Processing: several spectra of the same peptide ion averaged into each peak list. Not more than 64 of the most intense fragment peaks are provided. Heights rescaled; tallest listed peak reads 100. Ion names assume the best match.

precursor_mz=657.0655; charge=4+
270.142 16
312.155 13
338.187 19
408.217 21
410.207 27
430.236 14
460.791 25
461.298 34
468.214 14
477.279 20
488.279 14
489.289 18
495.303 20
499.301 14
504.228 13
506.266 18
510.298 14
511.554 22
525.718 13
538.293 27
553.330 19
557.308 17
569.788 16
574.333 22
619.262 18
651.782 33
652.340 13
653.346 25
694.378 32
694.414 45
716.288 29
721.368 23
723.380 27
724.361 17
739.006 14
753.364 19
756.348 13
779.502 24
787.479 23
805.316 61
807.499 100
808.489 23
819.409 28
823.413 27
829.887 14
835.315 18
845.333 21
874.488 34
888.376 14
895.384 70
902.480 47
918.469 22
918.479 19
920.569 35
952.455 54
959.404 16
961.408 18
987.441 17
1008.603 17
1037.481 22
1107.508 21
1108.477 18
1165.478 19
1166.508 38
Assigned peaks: y4 (504.228), y5 (619.262), y12^2+ (651.782), b7 (652.340), b8 (723.380), y7 (805.316), y17^2+ (895.384), y9 (961.408), y19^2+ (987.441), y10 (1108.477), y11 (1165.478)
Suggested sequence: FAPPPAAALGDAMLHGFGVGEDDDVR (confidence 0.90)
Modified residues: none
Elemental formula: C116H173N31O37S
Cleavages seen: 10 of 25

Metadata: Sample: Zea mays. Fragmentation method: CID.